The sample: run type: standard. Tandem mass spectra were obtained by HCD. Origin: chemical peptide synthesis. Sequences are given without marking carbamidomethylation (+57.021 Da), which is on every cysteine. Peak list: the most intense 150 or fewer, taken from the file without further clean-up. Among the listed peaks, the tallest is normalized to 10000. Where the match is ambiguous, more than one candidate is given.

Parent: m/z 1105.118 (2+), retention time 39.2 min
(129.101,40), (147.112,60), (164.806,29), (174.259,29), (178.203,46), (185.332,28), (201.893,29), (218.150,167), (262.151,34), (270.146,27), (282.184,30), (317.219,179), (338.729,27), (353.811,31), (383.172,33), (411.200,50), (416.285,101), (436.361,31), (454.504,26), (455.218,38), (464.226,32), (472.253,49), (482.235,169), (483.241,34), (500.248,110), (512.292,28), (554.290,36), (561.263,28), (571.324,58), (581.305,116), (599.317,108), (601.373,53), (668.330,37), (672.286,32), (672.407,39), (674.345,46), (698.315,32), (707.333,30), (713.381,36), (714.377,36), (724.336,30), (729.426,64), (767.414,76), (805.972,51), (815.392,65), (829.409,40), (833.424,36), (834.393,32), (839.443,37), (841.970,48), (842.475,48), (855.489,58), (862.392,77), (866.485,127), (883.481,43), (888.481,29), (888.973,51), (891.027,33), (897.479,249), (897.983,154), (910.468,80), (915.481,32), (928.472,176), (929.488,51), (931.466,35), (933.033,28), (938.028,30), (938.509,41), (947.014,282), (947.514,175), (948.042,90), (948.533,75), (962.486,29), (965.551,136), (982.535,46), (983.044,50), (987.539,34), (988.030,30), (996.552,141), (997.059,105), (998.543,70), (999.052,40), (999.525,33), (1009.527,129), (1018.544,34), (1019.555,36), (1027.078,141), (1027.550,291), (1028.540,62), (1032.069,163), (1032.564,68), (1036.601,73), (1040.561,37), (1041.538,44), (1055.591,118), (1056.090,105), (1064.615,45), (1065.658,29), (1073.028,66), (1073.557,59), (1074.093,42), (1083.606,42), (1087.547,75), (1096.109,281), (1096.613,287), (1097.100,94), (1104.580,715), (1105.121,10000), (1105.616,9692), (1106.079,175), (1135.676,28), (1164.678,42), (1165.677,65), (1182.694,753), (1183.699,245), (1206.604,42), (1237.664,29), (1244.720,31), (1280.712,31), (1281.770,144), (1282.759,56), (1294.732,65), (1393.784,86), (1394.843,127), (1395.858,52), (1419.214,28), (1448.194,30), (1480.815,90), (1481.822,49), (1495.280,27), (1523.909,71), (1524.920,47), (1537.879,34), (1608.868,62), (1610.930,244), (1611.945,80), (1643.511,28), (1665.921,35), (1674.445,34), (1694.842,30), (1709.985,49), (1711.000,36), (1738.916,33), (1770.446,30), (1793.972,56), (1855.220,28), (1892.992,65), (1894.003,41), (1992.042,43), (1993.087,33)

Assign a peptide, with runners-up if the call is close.
VGGTGGAVSELVPRSLGAGQVVAK
Est. probability: 0.99

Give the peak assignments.
parent^2+	1105.121
parent^2+ isotope	1105.616
y(12)	1182.694
b(12)	1027.550
parent-H2O^2+ isotope	1096.613
b(21)^2+	947.014
parent-H2O^2+	1096.109
b(20)^2+	897.479
y(12) isotope	1183.699
y(16)	1610.930
y(3)	317.219
b(11)	928.472
b(21)^2+ isotope	947.514
b(7)-H2O	482.235
y(2)	218.150
b(23)^2+	1032.069
b(20)^2+ isotope	897.983
y(13)	1281.770
b(22)^2+	996.552
y(22)^2+	1027.078
b(12)-H2O	1009.527
y(14)	1394.843
y(23)^2+	1055.591
b(8)-H2O	581.305
b(7)	500.248
b(8)	599.317
b(22)^2+ isotope	997.059
y(23)^2+ isotope	1056.090
y(4)	416.285
y(20)^2+	948.042
b(16)	1480.815
b(11)-H2O	910.468
y(16) isotope	1611.945
y(15)	1523.909
y(21)^2+	998.543
b(23)^2+ isotope	1032.564
y(12)-NH3	1165.677
b(10)	815.392
b(21)	1892.992
y(8)	729.426
b(18)	1608.868
y(1)	147.112
y(17)^2+	855.489
a(8)	571.324
b(20)	1793.972
y(6)	601.373
y(14) isotope	1395.858
y(16)^2+	805.972
b(20)-NH3^2+	888.973
b(6)-H2O	411.200
y(17)	1709.985
a(7)	472.253
b(16) isotope	1481.822
y(15) isotope	1524.920
y(12)-H2O	1164.678
b(21) isotope	1894.003
b(21)-NH3^2+	938.509
a(2)	129.101
y(21)^2+ isotope	999.052
y(7)	672.407
b(9)-H2O	668.330
y(17) isotope	1711.000
b(19)	1665.921
b(22)-H2O^2+	987.539
y(22)-NH3^2+	1018.544
b(7)-H2O isotope	483.241
y(18)^2+	891.027
b(14)	1280.712
b(21)-H2O^2+	938.028
b(20)-H2O^2+	888.481